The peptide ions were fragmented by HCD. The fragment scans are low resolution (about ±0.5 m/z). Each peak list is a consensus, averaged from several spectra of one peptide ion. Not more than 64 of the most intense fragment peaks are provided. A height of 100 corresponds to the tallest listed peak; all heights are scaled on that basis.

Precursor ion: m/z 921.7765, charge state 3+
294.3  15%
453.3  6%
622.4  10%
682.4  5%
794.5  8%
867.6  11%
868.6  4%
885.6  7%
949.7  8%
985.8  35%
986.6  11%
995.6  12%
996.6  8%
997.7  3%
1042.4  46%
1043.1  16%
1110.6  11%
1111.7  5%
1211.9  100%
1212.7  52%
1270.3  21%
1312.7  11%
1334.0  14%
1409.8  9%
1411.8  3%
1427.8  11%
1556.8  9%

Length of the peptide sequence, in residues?
24 residues in total.

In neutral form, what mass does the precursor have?
That works out to 2762.308 Da: (m/z − 1.00728) × 3.

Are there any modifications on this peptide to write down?
No, none to report.

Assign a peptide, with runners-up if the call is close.
PEDPEIIFERQPSDDEPFSGLAFK, 99%

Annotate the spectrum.
1211.9: y21++
1042.4: y18++
985.8: y17++
294.3: y2
1334.0: y23++
995.6: y9
1312.7: y12
1110.6: y10
622.4: y6
1409.8: y13
949.7: b16++
794.5: b7
996.6: y9 13C
1111.7: y10 13C